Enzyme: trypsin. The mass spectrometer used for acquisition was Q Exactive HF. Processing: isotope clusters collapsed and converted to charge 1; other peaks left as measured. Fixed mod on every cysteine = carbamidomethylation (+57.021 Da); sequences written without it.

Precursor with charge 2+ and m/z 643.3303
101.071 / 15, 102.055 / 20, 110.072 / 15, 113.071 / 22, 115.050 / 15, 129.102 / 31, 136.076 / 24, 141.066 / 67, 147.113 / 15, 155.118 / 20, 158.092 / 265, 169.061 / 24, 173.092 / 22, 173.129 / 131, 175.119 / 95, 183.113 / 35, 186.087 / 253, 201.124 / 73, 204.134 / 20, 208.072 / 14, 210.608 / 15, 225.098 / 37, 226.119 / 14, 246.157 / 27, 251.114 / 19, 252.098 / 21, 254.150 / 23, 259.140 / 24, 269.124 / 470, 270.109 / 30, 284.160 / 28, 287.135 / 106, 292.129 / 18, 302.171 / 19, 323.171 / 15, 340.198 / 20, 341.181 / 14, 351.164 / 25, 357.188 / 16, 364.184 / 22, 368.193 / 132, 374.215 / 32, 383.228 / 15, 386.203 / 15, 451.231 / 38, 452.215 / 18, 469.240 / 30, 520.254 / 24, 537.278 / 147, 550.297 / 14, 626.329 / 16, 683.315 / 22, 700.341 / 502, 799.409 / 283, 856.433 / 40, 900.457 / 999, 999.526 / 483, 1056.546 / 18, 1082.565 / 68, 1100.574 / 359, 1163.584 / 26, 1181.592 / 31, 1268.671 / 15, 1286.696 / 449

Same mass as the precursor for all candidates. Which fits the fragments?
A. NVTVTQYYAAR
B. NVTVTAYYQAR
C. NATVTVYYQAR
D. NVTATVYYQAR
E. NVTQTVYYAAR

The answer is C, NATVTVYYQAR. Compare the matched b and y ions: 2 for A, 5 for B, 12 for C, 8 for D and 2 for E.

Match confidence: 99%
Fragment matches: 900.46 is y7, 700.34 is y5, 999.53 is y8, 269.12 is b3-H2O, 1100.57 is y9, 799.41 is y6, 158.09 is a2, 186.09 is b2, 537.28 is y4, 368.19 is b4-H2O, 173.13 is internal TV-CO, 287.14 is b3, 175.12 is y1, 201.12 is internal TV, 1082.57 is y9-H2O, 183.11 is internal TV-H2O, 374.22 is y3, 469.24 is b5-H2O, 270.11 is b3-NH3, 284.16 is internal TVT-H2O, 246.16 is y2, 520.25 is y4-NH3, 136.08 is imm Y, 169.06 is b2-NH3, 259.14 is a3, 683.32 is y5-NH3, 173.09 is internal AT, 364.18 is internal TVY, 302.17 is internal TVT, 292.13 is internal YQ, 357.19 is y3-NH3, 101.07 is imm Q, 386.20 is b4